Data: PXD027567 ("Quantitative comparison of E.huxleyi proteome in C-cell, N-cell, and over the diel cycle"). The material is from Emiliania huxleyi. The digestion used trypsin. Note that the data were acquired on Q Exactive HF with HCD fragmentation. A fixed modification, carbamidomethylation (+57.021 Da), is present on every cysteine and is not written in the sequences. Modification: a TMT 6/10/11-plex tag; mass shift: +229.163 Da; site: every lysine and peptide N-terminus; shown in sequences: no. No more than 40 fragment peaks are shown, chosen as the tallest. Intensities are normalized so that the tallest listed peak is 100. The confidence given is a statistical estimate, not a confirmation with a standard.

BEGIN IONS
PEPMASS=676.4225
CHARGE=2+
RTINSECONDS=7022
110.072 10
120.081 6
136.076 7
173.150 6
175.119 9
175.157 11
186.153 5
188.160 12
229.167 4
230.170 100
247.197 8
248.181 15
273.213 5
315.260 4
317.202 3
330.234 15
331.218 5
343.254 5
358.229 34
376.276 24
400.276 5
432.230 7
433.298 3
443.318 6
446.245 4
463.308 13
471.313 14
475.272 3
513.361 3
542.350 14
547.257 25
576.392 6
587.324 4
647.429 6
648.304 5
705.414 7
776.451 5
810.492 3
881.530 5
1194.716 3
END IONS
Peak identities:
136.076,imm Y
230.170,cleaved tag
273.213,a1
376.276,y1
463.308,y2
542.350,b3
576.392,y3
647.429,y4
705.414,b4
776.451,b5
810.492,y5
Candidate: AQLYALSK
Confidence: fairly confident
Calculated monoisotopic mass: 1350.8277 Da
Intensity explained: 44%
Cleavages seen: 5 of 7
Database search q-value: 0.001
Protein: NADPH--hemoprotein reductase (EMIHUDRAFT_452377, R1DAL8)
Protein's organism: Emiliania huxleyi
Observed mass: 1350.830 Da
Residues whose order the peaks leave open: A1-L3